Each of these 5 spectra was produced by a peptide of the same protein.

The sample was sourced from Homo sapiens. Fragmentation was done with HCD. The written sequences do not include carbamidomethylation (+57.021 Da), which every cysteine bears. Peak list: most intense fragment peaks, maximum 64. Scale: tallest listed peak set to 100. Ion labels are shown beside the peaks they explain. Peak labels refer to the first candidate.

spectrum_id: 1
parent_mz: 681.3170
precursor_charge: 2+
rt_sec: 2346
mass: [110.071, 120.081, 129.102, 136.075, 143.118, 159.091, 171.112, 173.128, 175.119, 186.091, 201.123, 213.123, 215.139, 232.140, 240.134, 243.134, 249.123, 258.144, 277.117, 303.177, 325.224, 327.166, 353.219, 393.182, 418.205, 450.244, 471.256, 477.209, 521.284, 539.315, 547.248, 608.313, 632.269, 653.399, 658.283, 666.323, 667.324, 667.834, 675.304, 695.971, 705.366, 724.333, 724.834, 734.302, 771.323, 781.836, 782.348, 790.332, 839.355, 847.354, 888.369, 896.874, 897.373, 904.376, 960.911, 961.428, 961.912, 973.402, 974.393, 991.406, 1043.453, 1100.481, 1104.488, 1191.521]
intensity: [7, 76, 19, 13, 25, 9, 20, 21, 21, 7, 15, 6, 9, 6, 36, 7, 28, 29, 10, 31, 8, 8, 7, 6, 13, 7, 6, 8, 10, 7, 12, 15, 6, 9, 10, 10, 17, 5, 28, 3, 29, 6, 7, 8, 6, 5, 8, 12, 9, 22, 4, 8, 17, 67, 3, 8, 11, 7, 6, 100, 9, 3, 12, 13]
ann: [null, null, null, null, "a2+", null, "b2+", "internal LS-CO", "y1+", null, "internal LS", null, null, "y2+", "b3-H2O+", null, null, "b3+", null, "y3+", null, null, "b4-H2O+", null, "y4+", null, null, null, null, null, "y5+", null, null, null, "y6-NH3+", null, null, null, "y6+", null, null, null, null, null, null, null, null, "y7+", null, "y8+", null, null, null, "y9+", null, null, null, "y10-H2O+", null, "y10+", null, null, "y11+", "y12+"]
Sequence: GLSLSGGDQEDAGR (confidence 99%)

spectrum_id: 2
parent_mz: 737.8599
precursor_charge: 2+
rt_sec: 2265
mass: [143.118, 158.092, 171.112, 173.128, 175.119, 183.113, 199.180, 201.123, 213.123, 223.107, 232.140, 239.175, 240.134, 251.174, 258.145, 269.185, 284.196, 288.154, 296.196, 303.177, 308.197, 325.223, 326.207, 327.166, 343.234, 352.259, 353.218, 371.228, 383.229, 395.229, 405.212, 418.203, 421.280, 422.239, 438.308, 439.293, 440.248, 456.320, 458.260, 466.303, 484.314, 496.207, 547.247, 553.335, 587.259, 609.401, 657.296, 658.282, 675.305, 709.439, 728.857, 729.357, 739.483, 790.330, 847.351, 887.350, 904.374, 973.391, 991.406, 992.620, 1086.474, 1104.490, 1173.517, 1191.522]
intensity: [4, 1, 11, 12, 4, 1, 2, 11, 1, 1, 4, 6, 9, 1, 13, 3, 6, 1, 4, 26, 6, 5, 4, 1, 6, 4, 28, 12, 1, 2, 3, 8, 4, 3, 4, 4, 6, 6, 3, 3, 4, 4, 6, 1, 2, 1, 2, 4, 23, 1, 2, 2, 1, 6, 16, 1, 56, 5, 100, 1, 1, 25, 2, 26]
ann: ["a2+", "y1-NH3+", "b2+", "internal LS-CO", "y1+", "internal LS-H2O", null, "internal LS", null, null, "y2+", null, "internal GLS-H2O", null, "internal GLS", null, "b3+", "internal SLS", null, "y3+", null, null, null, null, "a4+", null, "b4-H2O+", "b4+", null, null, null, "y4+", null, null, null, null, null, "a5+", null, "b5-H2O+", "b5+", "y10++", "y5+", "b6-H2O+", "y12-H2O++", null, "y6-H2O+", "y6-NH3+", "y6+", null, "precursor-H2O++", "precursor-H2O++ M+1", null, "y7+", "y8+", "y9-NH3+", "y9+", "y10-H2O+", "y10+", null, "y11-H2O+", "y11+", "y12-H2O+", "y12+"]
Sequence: LGLSLSGGDQEDAGR (confidence 99%)

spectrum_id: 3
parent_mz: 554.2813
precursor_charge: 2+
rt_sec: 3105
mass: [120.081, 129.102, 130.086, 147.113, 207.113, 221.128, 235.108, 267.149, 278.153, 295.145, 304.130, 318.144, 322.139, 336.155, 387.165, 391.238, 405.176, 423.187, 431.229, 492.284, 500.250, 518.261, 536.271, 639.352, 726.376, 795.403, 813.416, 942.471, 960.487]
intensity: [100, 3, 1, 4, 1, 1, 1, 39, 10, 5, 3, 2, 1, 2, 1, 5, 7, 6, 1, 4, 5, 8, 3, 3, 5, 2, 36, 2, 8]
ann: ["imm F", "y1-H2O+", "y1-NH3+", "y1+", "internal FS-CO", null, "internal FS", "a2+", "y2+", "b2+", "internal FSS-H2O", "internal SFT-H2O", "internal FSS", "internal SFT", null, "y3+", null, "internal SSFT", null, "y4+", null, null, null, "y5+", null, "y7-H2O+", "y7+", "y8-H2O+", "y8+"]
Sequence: FFSSFTLMK (confidence 99%)

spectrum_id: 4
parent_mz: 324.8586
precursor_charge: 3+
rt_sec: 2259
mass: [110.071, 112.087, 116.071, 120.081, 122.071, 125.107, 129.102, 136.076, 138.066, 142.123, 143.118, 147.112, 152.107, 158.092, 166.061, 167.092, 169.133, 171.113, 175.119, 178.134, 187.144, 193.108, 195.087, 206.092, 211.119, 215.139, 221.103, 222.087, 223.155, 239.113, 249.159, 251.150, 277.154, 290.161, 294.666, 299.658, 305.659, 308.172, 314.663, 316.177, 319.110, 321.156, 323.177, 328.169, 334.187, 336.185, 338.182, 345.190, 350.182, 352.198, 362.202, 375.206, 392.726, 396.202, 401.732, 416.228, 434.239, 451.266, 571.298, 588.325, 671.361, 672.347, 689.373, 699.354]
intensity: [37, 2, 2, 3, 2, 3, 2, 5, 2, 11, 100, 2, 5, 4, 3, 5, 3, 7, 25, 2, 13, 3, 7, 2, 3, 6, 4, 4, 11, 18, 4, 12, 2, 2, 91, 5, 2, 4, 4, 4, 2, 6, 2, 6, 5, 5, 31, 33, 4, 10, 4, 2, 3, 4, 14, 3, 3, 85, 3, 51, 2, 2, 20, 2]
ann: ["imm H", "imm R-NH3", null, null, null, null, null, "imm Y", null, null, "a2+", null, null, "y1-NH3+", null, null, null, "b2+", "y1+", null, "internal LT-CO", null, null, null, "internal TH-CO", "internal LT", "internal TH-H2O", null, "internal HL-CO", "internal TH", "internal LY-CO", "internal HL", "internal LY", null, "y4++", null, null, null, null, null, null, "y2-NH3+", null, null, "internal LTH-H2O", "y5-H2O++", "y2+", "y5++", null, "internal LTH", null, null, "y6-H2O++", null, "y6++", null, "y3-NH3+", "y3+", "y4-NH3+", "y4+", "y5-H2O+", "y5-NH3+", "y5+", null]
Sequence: GILTHLYR (confidence 99%)

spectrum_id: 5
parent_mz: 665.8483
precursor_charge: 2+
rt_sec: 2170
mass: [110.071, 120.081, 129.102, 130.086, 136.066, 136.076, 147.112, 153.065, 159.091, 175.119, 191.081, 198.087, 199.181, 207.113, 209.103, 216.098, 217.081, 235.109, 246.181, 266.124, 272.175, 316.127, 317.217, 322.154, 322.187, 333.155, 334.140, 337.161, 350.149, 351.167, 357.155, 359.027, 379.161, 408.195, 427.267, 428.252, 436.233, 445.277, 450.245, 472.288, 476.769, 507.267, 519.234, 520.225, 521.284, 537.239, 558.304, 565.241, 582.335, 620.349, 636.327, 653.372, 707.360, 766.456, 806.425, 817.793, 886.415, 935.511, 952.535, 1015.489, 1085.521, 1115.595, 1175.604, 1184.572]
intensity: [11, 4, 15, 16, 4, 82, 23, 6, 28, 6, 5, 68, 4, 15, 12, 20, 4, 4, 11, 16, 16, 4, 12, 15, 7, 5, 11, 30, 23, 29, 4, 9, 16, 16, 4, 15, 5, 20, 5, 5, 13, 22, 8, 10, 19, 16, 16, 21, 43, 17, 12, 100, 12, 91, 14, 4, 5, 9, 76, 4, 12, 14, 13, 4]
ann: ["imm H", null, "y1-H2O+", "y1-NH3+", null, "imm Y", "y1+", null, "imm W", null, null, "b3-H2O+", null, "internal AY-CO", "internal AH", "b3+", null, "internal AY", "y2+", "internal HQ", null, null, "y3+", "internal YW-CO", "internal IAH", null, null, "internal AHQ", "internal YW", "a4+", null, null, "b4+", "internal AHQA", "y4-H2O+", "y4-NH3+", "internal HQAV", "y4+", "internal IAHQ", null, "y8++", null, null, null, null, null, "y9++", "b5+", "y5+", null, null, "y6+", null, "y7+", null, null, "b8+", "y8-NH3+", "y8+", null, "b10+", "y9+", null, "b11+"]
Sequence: GSAYWIAHQAVK (confidence 99%)

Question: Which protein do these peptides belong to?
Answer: N-acetyl-D-glucosamine kinase (NAGK, Q9UJ70).

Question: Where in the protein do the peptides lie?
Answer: LGLSLSGGDQEDAGR (71-85), GLSLSGGDQEDAGR (72-85), GSAYWIAHQAVK (154-165), GILTHLYR (199-206), FFSSFTLMK (298-306).

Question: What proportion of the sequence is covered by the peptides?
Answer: 44 of 344 residues, which is 13%.